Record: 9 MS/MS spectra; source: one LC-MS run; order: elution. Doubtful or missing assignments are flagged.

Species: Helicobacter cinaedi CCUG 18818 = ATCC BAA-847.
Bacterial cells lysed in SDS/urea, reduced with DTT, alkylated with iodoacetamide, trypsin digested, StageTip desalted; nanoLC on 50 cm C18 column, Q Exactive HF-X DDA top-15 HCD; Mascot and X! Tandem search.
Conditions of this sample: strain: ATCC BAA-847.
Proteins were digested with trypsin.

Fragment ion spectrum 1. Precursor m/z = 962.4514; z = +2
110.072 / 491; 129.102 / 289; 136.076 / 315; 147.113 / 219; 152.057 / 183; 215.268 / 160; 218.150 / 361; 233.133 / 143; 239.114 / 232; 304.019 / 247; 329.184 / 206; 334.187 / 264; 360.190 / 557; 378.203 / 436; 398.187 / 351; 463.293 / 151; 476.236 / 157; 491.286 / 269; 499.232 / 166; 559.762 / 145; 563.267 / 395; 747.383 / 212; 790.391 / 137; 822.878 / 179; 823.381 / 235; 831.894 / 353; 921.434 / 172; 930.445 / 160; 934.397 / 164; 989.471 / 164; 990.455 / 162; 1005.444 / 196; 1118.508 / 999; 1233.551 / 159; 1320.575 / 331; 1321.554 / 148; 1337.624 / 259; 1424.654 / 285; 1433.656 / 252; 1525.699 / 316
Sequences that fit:
* M(ox)LHTSSNFAQNLSEEAK isolated at M+1 (confidence 99%)
Chemical formula: C80H127N23O30S
Bond coverage: 11 of 16
Order not fixed by the main ion series: M1-L2, S6-F8, N11-L12
Assignments:
147.11: y1 +K
218.15: y2 +A
476.24: y4 +EE
563.27: y5 +S
790.39: y7 +NL
989.47: y9 +AQ
1337.62: y12 +SNF
1424.65: y13 +S
1525.70: y14 +T
831.89: y15^2 +H
398.19: b3 +M(ox)LH
499.23: b4 +T
934.40: b8
1005.44: b9 +A
129.10: y1-H2O
329.18: y3-H2O
1233.55: y11-NH3
822.88: y15-H2O^2
823.38: y15-NH3^2
334.19: b3-CH4SO
233.13: a2
239.11: internal HT
110.07: immonium H

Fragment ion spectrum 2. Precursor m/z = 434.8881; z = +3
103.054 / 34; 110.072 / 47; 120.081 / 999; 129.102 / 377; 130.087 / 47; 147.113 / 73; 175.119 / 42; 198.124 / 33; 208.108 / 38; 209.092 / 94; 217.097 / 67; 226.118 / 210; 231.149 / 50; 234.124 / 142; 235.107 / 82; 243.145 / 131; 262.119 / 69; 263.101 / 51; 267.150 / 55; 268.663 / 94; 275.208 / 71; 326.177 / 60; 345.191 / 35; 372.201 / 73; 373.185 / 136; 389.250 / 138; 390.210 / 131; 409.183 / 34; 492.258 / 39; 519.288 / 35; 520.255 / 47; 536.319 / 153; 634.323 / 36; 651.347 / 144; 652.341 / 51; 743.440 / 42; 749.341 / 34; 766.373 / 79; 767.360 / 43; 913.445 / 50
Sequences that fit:
* KNFFDN(deam)FNKK (confidence 99%)
Chemical formula: C61H87N15O17
Bond coverage: 8 of 9
Order not fixed by the main ion series: K1-N2
Assignments:
147.11: y1 +K
275.21: y2 +K
389.25: y3 +N
536.32: y4 +F
268.66: y4^2
651.35: y5 +N(deam)
326.18: y5^2
766.37: y6 +D
913.45: y7 +F
243.15: b2 +KN
390.21: b3 +F
129.10: y1-H2O
130.09: y1-NH3
519.29: y4-NH3
634.32: y5-NH3
749.34: y6-NH3
226.12: b2-NH3
372.20: b3-H2O
373.19: b3-NH3
520.26: b4-NH3
234.12: internal NF-CO
235.11: internal FD-CO
262.12: internal NF
263.10: internal FD
120.08: immonium F

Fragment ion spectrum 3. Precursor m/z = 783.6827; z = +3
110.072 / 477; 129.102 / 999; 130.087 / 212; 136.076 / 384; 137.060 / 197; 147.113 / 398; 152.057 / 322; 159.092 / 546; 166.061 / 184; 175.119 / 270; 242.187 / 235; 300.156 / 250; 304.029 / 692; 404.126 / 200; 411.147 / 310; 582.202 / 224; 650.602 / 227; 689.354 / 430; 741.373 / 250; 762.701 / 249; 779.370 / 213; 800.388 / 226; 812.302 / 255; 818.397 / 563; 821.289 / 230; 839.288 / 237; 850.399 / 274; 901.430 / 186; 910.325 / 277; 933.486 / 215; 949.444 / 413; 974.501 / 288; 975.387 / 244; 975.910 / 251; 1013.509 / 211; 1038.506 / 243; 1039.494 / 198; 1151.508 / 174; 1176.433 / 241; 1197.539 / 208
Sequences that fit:
* IGEVHDGAATM(ox)DWMEQEKER isolated at M+1 (confidence 55%)
* IGEVHDGAATMDW(ox)MEQEKER isolated at M+1 (confidence 15%)
* IGEVHDGAATMDWM(ox)EQEKER isolated at M+1 (confidence 15%)
Positional isomers that this scan does not fully resolve.
Assignments for the leading candidate:
175.12: y1 +R
689.35: y5
818.40: y6 +E
949.44: y7 +M
300.16: b3 +IGE
779.37: b8
850.40: b9 +A
800.39: y6-H2O
110.07: immonium H
159.09: immonium W

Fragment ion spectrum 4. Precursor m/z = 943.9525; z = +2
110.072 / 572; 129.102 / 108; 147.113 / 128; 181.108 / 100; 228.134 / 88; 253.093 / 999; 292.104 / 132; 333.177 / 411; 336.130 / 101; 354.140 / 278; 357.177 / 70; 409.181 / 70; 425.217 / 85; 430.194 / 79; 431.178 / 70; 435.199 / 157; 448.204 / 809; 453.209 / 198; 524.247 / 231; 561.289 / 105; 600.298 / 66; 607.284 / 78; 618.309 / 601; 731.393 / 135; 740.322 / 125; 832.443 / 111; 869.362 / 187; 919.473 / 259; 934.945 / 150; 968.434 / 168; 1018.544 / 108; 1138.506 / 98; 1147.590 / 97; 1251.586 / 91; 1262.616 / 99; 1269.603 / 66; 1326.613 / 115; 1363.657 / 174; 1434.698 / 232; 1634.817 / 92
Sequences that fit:
* HDTVATDEVSTIGIN(deam)GEK (confidence 99%)
Chemical formula: C78H127N21O33
Bond coverage: 15 of 17
Order not fixed by the main ion series: H1-D2, G16-E17
Assignments:
147.11: y1 +K
333.18: y3 +GE
448.20: y4 +N(deam)
561.29: y5 +I
618.31: y6 +G
731.39: y7 +I
832.44: y8 +T
919.47: y9 +S
1018.54: y10 +V
1147.59: y11 +E
1262.62: y12 +D
1363.66: y13 +T
1434.70: y14 +A
1634.82: y16 +TV
253.09: b2 +HD
354.14: b3 +T
453.21: b4 +V
524.25: b5 +A
740.32: b7 +TD
869.36: b8 +E
968.43: b9 +V
1269.60: b12 +STI
1326.61: b13 +G
129.10: y1-H2O
430.19: y4-H2O
431.18: y4-NH3
600.30: y6-H2O
336.13: b3-H2O
435.20: b4-H2O
607.28: b6-H2O
1138.51: b11-H2O
1251.59: b12-H2O
425.22: a4
934.95: prec-H2O^2
110.07: immonium H

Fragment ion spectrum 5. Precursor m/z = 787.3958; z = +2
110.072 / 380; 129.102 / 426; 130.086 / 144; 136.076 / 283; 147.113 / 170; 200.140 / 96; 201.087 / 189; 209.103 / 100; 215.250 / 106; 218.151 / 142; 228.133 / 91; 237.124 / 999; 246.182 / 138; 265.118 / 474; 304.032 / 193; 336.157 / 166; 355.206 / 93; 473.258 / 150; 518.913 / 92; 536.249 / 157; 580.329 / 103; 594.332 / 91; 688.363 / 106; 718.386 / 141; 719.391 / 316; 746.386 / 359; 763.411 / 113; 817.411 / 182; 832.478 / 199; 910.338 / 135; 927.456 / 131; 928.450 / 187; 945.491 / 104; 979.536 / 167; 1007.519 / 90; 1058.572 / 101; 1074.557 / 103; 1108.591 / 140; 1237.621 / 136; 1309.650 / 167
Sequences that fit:
* TYAEEFITKDEVK isolated at M+1 (confidence 99%)
Chemical formula: C71H109N15O25
Bond coverage: 8 of 12
Order not fixed by the main ion series: T1-Y2, T8-E11
Assignments:
147.11: y1 +K
246.18: y2 +V
719.39: y6
832.48: y7 +I
979.54: y8 +F
1108.59: y9 +E
1237.62: y10 +E
265.12: b2 +TY
336.16: b3 +A
129.10: y1-H2O
130.09: y1-NH3
237.12: a2
201.09: internal AE
136.08: immonium Y

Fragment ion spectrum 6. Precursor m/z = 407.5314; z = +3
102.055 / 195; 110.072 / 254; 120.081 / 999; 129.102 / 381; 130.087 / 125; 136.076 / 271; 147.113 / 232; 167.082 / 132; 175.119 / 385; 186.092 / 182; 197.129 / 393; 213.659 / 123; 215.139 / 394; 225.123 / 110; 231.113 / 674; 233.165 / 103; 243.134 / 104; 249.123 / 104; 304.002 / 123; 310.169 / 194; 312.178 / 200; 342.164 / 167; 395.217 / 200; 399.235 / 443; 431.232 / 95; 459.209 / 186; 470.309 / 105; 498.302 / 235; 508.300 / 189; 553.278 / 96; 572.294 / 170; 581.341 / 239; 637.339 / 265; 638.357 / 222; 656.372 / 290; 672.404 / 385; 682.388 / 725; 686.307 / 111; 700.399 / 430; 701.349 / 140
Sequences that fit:
* EFEIELM(ox)HR isolated at M+1 (confidence 99%)
Chemical formula: C53H82N14O17S
Bond coverage: 5 of 8
Order not fixed by the main ion series: E1-I4
Assignments:
175.12: y1 +R
312.18: y2 +H
459.21: y3 +M(ox)
572.29: y4 +L
701.35: y5 +E
395.22: y3-CH4SO
508.30: y4-CH4SO
637.34: y5-CH4SO
342.16: y5-H2O^2
102.06: a1
249.12: a2
110.07: immonium H
120.08: immonium F

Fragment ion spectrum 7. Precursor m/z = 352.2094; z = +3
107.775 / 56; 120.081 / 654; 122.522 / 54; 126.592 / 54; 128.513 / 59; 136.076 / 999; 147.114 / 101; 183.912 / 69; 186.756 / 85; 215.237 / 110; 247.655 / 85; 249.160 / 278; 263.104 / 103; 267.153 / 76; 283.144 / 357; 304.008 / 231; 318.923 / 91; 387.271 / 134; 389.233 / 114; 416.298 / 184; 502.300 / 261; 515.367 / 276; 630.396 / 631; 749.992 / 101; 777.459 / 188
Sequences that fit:
* LYFDVLRK isolated at M+1 (confidence 99%)
Chemical formula: C51H80N12O12
Bond coverage: 5 of 7
Order not fixed by the main ion series: L1-Y2, L6-R7
Assignments:
147.11: y1 +K
416.30: y3 +LR
515.37: y4 +V
630.40: y5 +D
777.46: y6 +F
389.23: y6^2
249.16: a2
263.10: internal FD
120.08: immonium F
136.08: immonium Y

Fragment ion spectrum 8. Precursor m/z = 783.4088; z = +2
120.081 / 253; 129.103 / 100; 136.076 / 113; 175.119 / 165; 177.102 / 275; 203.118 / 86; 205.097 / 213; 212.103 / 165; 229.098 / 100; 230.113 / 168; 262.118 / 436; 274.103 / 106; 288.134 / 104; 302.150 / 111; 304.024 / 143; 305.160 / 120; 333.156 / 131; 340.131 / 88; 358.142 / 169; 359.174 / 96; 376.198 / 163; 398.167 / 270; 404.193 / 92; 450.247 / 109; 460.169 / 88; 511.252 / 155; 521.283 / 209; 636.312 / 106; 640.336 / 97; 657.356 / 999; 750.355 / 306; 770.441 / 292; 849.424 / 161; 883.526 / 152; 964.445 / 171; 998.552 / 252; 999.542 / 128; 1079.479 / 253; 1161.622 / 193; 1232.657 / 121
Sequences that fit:
* GFGAAYDILPNGEIK isolated at M+1 (confidence 99%)
Chemical formula: C72H109N17O22
Bond coverage: 8 of 14
Order not fixed by the main ion series: G1-F2, P10-K15
Assignments:
657.36: y6
770.44: y7 +L
883.53: y8 +I
998.55: y9 +D
1161.62: y10 +Y
1232.66: y11 +A
205.10: b2 +GF
262.12: b3 +G
333.16: b4 +A
404.19: b5 +A
129.10: y1-H2O
640.34: y6-NH3
177.10: a2
305.16: a4
376.20: a5
212.10: internal PN
398.17: internal PNGE
511.25: internal PNGEI
120.08: immonium F
136.08: immonium Y

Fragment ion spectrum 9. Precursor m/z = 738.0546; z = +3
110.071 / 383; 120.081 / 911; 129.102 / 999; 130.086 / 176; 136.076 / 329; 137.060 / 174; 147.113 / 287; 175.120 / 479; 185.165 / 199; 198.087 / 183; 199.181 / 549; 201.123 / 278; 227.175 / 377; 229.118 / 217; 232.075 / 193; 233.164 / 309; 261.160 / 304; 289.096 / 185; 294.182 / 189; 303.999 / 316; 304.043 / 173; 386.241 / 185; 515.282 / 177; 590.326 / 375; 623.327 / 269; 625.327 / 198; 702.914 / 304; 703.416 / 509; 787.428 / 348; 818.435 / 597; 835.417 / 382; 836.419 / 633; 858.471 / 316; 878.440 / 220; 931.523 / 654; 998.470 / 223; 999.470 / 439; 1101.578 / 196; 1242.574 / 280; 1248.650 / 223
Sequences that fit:
* SGKIEFFNENILDIAESKR isolated at M+2 (confidence 90%)
Chemical formula: C98H156N26O32
Bond coverage: 7 of 18
Order not fixed by the main ion series: S1-I4, F6-I11, A15-K18
Assignments:
175.12: y1 +R
590.33: y5
703.42: y6 +I
818.44: y7 +D
931.52: y8 +L
386.24: b4
515.28: b5 +E
120.08: immonium F